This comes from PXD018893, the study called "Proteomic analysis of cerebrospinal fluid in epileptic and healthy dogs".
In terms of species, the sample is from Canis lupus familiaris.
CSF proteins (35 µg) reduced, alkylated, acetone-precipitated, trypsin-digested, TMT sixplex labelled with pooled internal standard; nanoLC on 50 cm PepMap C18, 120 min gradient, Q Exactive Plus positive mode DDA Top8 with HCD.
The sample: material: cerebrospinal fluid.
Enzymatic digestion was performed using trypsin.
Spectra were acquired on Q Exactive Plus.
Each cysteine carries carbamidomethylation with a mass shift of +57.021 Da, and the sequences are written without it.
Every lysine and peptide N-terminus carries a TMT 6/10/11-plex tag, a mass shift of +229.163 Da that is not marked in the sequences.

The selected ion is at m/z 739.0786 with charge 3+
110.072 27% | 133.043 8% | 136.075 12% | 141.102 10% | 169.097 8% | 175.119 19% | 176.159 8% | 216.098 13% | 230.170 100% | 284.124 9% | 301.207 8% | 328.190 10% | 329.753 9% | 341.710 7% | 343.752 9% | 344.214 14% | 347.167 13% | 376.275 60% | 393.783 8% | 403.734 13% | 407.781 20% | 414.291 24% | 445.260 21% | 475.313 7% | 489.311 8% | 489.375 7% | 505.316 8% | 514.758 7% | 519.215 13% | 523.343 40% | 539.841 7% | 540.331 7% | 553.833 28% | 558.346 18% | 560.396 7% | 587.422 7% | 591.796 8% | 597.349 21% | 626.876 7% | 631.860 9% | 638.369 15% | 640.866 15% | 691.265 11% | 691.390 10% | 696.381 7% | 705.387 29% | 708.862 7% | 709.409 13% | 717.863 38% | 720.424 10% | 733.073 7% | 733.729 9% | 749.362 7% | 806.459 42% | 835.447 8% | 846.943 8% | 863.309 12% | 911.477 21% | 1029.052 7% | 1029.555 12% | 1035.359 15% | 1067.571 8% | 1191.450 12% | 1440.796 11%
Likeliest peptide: KVQYESSEPADFK (prob. 0.99)
Mods: only the fixed ones
Monoisotopic mass: 2214.2141 Da
Explained intensity: 54%
Backbone bonds with an ion: 12 of 12
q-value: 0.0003
Protein: Cadherin-2 (CDH2, A0A8C0SNQ2)
Location: 68-80
Protein's organism: Canis lupus
Neutral mass: 2214.214 Da
Order taken from the database: none
Marked peaks:
- immonium Y, 136.08
- internal PA-CO, 141.10
- internal PA, 169.10
- tag ion, 230.17
- internal PAD, 284.12
- b2^2+, 343.75
- y1, 376.28
- y5^2+, 403.73
- b3^2+, 407.78
- b4^2+, 489.31
- y2, 523.34
- b5^2+, 553.83
- b1, 587.42
- b6^2+, 597.35
- b7-H2O^2+, 631.86
- y3, 638.37
- b7^2+, 640.87
- y4-H2O, 691.39
- b8-H2O^2+, 696.38
- b8^2+, 705.39
- y4, 709.41
- precursor-H2O^3+, 733.07
- y5, 806.46
- b11^2+, 846.94
- b12-H2O^2+, 911.48